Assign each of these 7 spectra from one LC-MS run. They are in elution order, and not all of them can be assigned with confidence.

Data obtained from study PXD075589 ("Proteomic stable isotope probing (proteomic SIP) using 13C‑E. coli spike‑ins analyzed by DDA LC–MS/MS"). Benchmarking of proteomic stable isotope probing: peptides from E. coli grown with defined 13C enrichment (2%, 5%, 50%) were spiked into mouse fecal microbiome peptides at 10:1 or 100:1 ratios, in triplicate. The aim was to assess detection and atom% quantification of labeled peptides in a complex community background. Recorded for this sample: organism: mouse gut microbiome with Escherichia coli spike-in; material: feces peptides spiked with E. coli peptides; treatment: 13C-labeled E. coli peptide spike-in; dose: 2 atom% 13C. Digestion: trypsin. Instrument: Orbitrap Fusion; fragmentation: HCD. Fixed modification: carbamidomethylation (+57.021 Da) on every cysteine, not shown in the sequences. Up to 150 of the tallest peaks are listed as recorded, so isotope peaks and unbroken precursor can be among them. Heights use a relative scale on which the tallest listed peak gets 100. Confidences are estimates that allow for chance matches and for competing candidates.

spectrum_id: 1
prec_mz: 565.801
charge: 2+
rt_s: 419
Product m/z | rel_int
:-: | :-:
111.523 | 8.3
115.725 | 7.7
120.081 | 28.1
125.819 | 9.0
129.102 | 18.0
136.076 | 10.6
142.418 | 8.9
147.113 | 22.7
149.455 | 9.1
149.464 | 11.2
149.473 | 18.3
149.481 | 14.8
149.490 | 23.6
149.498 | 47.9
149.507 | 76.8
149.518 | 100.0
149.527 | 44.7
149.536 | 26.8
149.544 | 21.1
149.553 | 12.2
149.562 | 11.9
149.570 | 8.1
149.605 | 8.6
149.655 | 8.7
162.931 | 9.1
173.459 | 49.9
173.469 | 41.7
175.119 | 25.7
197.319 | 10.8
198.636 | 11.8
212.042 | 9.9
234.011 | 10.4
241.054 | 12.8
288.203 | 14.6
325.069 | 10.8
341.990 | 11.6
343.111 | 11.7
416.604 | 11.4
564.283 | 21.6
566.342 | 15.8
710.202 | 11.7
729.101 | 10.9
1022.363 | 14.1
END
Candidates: not identified

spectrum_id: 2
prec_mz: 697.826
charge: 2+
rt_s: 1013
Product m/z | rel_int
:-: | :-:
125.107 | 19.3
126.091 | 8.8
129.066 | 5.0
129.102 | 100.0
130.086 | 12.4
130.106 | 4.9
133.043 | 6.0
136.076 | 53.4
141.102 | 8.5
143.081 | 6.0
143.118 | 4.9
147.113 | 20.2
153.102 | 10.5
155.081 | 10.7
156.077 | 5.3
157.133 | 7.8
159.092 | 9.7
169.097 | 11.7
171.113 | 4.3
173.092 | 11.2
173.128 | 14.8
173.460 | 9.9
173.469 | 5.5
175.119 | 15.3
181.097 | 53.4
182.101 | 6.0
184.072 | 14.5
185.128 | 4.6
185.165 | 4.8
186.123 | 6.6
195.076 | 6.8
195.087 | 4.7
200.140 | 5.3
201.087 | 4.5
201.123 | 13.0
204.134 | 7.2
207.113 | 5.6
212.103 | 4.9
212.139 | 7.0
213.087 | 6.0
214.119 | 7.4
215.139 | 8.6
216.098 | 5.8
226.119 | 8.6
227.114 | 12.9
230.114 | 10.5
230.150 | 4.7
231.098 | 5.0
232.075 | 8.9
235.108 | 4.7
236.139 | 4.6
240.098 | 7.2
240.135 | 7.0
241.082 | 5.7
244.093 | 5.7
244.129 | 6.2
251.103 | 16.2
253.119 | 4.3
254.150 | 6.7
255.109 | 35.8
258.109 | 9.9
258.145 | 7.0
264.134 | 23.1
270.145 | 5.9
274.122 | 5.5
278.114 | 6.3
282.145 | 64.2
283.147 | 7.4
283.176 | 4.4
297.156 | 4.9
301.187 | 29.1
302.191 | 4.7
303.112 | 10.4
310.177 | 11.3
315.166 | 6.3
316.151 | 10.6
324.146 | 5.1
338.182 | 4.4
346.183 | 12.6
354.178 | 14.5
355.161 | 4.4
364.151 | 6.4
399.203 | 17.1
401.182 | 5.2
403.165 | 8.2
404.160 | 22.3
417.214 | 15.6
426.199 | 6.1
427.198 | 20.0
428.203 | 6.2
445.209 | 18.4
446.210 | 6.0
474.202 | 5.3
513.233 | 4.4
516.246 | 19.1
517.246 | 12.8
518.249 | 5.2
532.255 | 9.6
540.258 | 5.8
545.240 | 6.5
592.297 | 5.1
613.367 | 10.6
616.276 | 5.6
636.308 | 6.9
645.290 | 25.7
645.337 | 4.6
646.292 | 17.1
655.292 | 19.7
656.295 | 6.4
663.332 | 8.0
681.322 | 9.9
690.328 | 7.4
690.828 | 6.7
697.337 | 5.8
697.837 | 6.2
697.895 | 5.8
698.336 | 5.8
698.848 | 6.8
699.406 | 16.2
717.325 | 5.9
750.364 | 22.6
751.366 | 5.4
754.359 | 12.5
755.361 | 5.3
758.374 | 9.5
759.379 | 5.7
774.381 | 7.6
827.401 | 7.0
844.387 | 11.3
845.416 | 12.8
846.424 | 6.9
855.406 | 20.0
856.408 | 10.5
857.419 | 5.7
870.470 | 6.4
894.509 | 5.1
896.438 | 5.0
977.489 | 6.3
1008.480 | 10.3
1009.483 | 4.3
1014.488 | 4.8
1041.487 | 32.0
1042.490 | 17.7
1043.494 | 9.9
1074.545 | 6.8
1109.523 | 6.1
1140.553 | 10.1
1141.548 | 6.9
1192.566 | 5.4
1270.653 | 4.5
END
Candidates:
1. QVSSDQIPDDYK: possible, 45%
Peaks accounted for:
y(1) +K: 147.113
y(2) +Y: 310.177
y(6): 750.364
b(3) +QVS: 315.166
b(6) +SDQ: 645.290
b(7) +I: 758.374
b(8) +P: 855.406
y(1)-H2O: 129.102
y(1)-NH3: 130.086
b(3)-H2O: 297.156
a(2): 200.140
Imm-Y: 136.076
y(1)-H2O isotope: 130.106
b(6) isotope: 646.292
y(6) isotope: 751.366
b(7) isotope: 759.379
b(8) isotope: 856.408

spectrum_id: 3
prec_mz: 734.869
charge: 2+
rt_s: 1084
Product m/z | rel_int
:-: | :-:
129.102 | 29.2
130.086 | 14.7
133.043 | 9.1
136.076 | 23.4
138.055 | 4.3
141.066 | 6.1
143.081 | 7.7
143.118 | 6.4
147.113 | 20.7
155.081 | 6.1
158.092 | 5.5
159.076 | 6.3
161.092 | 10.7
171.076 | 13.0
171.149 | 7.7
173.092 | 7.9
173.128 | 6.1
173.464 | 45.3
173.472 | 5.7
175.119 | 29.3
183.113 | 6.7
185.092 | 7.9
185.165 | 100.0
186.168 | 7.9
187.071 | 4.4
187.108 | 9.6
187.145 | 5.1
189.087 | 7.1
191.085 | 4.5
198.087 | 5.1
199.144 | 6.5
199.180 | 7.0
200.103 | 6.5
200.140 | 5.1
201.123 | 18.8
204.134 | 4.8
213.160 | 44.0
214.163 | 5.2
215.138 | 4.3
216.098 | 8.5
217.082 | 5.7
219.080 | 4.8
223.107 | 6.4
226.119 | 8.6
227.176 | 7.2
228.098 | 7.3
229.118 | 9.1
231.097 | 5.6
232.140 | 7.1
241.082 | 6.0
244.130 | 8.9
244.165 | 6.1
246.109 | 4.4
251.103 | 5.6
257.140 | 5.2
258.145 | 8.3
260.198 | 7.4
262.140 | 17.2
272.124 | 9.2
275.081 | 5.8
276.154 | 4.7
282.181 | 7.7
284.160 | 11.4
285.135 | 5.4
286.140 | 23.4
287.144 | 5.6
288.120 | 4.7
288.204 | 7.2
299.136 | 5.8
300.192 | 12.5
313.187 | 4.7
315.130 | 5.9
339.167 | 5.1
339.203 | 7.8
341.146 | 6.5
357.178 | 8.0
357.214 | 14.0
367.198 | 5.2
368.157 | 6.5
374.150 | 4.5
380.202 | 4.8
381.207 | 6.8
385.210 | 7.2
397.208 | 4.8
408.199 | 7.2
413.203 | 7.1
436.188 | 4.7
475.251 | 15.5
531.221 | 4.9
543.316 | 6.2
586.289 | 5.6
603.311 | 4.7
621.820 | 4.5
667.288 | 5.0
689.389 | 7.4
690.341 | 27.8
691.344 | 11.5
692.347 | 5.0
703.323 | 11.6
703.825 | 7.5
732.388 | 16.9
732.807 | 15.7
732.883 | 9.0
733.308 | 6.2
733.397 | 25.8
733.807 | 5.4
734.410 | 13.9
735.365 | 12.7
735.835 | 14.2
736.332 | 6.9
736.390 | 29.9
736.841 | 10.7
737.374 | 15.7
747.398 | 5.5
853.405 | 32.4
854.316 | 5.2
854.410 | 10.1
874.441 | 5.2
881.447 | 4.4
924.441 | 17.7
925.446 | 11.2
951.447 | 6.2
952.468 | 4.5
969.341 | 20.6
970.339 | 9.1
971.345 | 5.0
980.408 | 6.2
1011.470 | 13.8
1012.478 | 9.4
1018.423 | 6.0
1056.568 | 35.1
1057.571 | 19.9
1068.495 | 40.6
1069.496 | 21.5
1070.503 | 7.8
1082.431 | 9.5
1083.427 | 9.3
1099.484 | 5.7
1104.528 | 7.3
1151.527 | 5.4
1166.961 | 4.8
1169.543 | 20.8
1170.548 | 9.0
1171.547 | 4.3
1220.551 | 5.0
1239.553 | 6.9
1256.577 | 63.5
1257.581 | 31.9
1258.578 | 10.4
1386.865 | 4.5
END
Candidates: unidentified

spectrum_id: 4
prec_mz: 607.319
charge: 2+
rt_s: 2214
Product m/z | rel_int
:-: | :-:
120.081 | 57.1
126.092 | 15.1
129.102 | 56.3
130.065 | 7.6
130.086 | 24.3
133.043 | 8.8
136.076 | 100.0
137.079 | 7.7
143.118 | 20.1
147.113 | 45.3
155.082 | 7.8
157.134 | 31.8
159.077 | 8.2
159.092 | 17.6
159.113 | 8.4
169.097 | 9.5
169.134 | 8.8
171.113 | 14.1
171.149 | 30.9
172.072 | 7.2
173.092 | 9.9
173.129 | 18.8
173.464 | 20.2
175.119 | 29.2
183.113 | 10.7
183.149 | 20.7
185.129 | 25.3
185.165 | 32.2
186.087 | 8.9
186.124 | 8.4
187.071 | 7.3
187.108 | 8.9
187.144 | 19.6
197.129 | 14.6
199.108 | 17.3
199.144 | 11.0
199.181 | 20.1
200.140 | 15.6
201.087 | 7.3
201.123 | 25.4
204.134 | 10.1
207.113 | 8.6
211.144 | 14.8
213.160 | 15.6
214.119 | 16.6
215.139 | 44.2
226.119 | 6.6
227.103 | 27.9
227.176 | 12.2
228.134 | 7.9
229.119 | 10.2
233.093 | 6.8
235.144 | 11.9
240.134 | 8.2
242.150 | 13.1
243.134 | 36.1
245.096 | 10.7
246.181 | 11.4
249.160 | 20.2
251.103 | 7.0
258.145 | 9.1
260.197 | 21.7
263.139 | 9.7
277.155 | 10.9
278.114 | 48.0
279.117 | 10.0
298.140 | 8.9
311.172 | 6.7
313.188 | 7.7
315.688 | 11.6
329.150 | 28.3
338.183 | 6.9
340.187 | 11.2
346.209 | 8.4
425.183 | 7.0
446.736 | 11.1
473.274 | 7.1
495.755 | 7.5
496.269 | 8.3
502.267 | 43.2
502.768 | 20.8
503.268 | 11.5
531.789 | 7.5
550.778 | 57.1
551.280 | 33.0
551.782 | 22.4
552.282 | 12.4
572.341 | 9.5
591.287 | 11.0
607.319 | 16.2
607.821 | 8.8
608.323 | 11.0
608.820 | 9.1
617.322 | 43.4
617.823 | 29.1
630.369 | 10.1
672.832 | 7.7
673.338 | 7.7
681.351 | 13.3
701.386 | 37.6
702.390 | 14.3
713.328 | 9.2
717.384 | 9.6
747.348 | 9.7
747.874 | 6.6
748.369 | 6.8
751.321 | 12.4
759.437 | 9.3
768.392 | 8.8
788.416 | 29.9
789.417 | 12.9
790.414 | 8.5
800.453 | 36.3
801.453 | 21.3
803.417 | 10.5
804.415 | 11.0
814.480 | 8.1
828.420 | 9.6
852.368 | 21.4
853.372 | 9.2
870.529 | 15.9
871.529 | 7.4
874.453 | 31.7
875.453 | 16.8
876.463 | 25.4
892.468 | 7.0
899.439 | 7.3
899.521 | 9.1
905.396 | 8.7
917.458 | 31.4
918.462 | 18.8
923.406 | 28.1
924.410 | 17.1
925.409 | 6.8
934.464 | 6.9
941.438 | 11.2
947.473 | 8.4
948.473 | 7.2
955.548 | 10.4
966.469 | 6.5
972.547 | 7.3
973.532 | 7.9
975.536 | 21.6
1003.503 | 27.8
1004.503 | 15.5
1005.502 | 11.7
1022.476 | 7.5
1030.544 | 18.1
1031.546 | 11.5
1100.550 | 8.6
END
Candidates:
1. LPEAGEDLELK: probable, 85%
Theoretical neutral mass: 1212.6238 Da
Cleavages seen: 6 of 10
Peaks accounted for:
y(1) +K: 147.113
y(2) +L: 260.197
y(7): 803.417
y(8) +A: 874.453
y(9) +E: 1003.503
y(10) +P: 1100.550
y(10)^2+: 550.778
b(2) +LP: 211.144
b(3) +E: 340.187
y(1)-H2O: 129.102
y(1)-NH3: 130.086
a(2): 183.149
prec^2+: 607.319
y(10)^2+ isotope: 551.280
y(10)^2+ 2nd isotope: 551.782
y(10)^2+ 3rd isotope: 552.282
prec^2+ isotope: 607.821
prec^2+ 2nd isotope: 608.323
prec^2+ 3rd isotope: 608.820
y(8) isotope: 875.453
y(9) isotope: 1004.503
y(9) 2nd isotope: 1005.502

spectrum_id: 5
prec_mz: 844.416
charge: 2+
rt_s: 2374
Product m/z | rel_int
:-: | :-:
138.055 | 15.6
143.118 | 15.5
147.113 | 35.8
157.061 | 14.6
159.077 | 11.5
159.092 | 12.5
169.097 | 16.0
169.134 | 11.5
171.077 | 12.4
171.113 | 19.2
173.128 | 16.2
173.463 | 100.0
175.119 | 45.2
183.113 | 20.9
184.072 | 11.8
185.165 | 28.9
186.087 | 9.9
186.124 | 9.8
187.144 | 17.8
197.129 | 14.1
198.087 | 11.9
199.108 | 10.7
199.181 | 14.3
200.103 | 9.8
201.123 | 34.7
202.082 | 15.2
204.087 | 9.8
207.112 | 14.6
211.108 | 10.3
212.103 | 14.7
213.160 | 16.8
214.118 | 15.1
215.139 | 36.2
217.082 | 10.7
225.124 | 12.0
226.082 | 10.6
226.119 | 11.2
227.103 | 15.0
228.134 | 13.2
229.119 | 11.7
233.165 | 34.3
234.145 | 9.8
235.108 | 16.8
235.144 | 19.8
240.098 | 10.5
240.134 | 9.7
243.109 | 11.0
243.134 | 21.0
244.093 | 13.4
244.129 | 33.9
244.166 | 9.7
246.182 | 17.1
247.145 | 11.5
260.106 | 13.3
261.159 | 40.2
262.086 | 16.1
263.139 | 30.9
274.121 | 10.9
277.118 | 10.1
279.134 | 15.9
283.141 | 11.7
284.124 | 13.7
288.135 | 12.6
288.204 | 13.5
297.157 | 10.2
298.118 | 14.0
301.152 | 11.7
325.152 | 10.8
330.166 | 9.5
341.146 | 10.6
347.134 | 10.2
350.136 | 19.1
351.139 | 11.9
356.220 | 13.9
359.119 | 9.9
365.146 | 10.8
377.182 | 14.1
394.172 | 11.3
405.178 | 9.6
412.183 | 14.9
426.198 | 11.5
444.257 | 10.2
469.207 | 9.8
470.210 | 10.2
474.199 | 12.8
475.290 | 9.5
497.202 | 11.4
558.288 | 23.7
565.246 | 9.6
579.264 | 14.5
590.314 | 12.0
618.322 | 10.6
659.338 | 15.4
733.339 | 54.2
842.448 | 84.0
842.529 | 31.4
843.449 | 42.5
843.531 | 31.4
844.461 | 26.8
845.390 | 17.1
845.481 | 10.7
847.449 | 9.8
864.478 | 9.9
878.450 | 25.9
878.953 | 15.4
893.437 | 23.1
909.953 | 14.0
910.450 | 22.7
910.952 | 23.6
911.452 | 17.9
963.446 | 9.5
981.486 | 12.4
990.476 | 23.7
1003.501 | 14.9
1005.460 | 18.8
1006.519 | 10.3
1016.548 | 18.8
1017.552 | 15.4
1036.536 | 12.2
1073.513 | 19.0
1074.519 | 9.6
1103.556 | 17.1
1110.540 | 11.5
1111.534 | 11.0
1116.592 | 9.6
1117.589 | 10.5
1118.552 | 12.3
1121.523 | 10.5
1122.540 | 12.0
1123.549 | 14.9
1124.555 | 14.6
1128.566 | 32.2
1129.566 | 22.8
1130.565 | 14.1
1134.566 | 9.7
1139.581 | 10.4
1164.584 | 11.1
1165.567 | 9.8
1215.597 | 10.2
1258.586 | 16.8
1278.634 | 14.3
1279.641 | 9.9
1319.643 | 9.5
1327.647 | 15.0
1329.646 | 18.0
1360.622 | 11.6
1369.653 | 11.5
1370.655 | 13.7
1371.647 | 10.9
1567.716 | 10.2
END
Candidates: unassigned

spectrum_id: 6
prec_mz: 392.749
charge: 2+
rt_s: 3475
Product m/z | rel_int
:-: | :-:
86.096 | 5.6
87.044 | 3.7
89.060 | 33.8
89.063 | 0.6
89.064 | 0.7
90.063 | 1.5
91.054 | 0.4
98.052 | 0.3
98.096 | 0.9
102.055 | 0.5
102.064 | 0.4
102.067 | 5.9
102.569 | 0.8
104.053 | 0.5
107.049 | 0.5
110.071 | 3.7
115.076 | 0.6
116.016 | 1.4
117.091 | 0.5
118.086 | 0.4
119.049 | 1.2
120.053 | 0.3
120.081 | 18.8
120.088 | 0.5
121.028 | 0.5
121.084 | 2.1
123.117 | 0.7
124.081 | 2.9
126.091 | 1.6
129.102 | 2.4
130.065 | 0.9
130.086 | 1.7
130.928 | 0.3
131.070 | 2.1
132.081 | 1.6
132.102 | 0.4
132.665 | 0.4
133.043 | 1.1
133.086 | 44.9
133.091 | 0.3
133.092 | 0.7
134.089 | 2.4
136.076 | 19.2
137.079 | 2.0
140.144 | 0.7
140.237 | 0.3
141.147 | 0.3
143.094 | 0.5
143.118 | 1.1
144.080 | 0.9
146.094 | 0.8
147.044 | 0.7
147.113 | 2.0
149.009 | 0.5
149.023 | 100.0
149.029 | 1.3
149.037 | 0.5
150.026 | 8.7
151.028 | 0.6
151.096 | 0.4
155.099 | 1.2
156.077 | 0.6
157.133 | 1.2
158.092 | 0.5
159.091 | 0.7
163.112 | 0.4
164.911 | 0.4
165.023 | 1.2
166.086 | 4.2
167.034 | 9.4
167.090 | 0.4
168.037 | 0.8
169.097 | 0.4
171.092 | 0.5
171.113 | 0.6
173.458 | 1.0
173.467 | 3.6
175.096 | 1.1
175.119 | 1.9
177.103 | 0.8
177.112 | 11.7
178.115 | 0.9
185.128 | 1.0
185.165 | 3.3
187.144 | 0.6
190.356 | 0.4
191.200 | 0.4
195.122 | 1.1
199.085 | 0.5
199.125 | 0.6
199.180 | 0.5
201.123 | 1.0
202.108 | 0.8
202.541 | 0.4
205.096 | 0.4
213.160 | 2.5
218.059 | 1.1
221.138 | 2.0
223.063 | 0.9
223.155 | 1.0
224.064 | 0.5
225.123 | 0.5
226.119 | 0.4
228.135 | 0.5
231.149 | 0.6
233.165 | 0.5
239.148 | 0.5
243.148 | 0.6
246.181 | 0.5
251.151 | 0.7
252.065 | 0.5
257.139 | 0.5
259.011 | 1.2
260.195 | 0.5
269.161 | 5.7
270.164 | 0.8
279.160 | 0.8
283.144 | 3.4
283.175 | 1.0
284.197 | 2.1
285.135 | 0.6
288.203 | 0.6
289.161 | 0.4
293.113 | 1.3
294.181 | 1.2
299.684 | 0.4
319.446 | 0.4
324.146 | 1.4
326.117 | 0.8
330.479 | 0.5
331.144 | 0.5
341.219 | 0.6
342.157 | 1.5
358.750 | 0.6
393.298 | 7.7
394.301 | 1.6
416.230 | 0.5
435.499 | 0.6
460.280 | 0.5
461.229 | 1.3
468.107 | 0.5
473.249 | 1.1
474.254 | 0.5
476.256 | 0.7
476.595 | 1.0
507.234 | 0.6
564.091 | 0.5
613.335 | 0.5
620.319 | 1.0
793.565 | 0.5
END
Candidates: unassigned

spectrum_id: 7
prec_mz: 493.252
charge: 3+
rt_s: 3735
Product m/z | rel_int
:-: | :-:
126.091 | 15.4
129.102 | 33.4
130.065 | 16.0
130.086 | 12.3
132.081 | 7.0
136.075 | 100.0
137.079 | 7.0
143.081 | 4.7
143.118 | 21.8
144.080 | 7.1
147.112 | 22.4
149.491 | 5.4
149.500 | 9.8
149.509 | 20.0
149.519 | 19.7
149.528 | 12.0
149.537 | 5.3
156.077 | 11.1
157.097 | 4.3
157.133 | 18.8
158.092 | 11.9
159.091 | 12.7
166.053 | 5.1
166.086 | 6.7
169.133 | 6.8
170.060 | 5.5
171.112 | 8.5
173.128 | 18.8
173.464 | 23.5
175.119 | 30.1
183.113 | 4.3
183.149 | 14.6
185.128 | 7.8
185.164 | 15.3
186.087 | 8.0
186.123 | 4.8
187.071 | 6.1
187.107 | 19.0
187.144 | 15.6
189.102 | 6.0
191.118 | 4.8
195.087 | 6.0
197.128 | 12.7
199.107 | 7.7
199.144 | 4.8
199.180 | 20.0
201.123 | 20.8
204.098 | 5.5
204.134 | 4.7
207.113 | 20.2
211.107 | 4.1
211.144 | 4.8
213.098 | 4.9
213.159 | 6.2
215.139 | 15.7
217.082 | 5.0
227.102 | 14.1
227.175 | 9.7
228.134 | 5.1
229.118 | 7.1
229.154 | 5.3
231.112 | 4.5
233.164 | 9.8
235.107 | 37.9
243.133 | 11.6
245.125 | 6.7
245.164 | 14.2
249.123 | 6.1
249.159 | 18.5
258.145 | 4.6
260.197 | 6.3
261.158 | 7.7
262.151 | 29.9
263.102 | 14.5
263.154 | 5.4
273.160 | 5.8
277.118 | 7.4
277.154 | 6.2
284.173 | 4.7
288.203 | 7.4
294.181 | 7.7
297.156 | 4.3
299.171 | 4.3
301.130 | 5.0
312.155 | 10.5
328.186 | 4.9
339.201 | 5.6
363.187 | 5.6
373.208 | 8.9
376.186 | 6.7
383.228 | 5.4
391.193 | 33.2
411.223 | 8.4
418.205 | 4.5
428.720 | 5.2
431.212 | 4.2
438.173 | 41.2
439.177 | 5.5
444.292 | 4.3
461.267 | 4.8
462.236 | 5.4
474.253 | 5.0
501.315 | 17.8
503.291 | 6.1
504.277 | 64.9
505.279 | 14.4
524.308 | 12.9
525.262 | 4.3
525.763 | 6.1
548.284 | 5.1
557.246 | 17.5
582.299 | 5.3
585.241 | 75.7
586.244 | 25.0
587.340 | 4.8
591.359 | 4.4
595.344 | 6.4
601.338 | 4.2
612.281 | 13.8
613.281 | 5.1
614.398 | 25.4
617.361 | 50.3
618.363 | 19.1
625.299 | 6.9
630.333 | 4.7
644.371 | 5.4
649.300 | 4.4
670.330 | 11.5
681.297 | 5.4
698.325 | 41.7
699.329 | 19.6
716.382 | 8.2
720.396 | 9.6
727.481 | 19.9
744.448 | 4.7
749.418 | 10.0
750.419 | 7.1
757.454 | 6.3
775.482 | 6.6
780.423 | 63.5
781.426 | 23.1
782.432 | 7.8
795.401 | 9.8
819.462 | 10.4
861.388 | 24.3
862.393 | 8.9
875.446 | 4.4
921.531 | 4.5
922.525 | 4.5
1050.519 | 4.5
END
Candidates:
1. HGENFLYLLESR: confident, 99%
Theoretical neutral mass: 1476.7361 Da
Cleavages seen: 9 of 11
Peaks accounted for:
y(1) +R: 175.119
y(2) +S: 262.151
y(3) +E: 391.193
y(4) +L: 504.277
y(5) +L: 617.361
y(6) +Y: 780.423
b(2) +HG: 195.087
b(4) +EN: 438.173
b(5) +F: 585.241
b(6) +L: 698.325
b(7) +Y: 861.388
y(1)-NH3: 158.092
y(2)-NH3: 245.125
b(6)-NH3: 681.297
a(5): 557.246
a(6): 670.330
Imm-Y: 136.075
Imm-Y isotope: 137.079
y(2) isotope: 263.154
b(4) isotope: 439.177
y(4) isotope: 505.279
b(5) isotope: 586.244
y(5) isotope: 618.363
b(6) isotope: 699.329
y(6) isotope: 781.426
y(6) 2nd isotope: 782.432
b(7) isotope: 862.393